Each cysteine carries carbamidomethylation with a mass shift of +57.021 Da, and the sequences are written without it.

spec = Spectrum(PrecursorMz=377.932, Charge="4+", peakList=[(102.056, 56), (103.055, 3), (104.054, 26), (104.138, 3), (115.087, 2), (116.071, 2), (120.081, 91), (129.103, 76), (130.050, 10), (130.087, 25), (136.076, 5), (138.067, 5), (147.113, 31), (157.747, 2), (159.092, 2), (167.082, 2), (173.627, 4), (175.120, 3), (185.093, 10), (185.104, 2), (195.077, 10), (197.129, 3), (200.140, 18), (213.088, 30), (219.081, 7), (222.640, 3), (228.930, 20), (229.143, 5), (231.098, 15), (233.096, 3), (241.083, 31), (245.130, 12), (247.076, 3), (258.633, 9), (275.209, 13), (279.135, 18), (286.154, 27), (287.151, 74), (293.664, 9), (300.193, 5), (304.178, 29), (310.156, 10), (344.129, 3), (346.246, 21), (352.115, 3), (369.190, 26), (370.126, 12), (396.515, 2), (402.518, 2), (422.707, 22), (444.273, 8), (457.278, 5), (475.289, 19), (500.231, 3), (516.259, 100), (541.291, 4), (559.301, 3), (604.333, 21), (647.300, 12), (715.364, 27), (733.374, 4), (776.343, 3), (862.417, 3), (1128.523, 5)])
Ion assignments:
| m/z | ion |
|---|---|
| 147.11 | y1 +K |
| 275.21 | y2 +K |
| 346.25 | y3 +A |
| 173.63 | y3(2+) |
| 475.29 | y4 +E |
| 604.33 | y5 +E |
| 733.37 | y6 +E |
| 245.13 | y6(3+) |
| 862.42 | y7 +E |
| 402.52 | y10(3+) +PDM |
| 304.18 | b2 +FR |
| 516.26 | b4 +PD |
| 258.63 | b4(2+) |
| 647.30 | b5 +M |
| 776.34 | b6 +E |
| 129.10 | y1-18 |
| 130.09 | y1-17 |
| 457.28 | y4-18 |
| 229.14 | y4-18(2+) |
| 293.66 | y5-18(2+) |
| 715.36 | y6-18 |
| 422.71 | y7-18(2+) |
| 287.15 | b2-17 |
| 185.09 | internal PD-28 |
| 200.14 | internal AK |
| 213.09 | internal PD |
| 219.08 | internal DM-28 |
| 247.08 | internal DM |
| 344.13 | internal PDM |
| 369.19 | internal RPD |
| 500.23 | internal RPDM |
| 102.06 | Imm-E |
| 104.05 | Imm-M |
| 120.08 | Imm-F |
Proposed peptide: FRPDMEEEEAKK
Assignment confidence: 0.99
PTMs: none; Molecular formula: C64H101N17O23S; Calculated monoisotopic mass: 1507.6977 Da; Explained intensity: 78%; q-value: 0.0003; Order taken from the database: F1-R2, P3-D4

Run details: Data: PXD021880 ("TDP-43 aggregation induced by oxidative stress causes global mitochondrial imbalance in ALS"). The sample comes from Mus musculus. For digestion, trypsin was used. The instrument used was Q Exactive HF. The peak lists were processed by MaxQuant, which moves fragments of known charge to their 1+ m/z.